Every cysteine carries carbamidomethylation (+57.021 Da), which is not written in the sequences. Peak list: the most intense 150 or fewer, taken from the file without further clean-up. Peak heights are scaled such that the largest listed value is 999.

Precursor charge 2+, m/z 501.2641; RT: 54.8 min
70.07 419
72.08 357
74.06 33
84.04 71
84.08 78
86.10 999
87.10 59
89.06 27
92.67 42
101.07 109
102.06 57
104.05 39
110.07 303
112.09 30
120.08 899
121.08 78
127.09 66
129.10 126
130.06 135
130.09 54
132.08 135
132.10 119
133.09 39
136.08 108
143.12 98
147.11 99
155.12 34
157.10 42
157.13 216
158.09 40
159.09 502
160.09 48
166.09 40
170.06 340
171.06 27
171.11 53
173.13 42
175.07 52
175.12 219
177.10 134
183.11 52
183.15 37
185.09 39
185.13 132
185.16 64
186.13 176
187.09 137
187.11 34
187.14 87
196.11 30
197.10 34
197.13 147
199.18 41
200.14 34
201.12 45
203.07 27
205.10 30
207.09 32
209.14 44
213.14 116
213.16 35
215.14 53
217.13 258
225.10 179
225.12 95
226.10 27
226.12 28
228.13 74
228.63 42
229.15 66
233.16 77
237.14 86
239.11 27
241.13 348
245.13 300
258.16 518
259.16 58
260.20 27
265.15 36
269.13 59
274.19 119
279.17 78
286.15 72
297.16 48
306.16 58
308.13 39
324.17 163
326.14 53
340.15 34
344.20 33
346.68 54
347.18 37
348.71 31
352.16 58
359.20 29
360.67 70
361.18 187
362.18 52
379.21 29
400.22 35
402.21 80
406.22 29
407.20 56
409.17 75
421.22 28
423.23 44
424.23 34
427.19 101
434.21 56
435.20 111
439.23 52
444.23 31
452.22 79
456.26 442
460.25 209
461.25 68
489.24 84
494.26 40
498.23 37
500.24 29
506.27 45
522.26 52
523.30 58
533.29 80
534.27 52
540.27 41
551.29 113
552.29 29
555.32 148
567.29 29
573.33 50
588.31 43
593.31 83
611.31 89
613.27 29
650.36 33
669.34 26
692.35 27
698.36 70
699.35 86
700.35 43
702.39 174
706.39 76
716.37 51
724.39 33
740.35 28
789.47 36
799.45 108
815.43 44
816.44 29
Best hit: WVQVSHVF, 0.85
PTMs: none
Formula: C49H68N12O11
Precursor mass error: +0.6 ppm
Matched intensity: 29%
Bond coverage: 7 of 7
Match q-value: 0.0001
Protein: F-box only protein 50 (NCCRP1, Q6ZVX7)
Protein positions: 227-234
Species: Homo sapiens
Observed mass: 1000.514 Da
Peptide ends: one end was not made by the enzyme
Residues the ladder does not order: none
Fragment annotation:
72.08 → immonium V
84.04 → immonium Q-NH3
101.07 → immonium Q
110.07 → immonium H
120.08 → immonium F
121.08 → immonium F 13C
159.09 → immonium W
160.09 → immonium W 13C
166.09 → y1
245.13 → y4^2
258.16 → a2
259.16 → a2 13C
265.15 → y2
286.15 → b2
306.16 → VSH-H2O internal
324.17 → VSH internal
360.67 → b6-NH3^2
402.21 → y3
423.23 → VSHV internal
452.22 → QVSH internal
489.24 → y4
588.31 → y5
698.36 → y6-H2O
699.35 → y6-NH3
700.35 → y6-NH3 13C
716.37 → y6
815.43 → y7
816.44 → y7 13C

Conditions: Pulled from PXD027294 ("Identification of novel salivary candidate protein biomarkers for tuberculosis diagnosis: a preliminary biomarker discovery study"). Species sampled: Homo sapiens. The sample: material: saliva. The peptides result from digestion with trypsin. Measured on Q Exactive (HCD).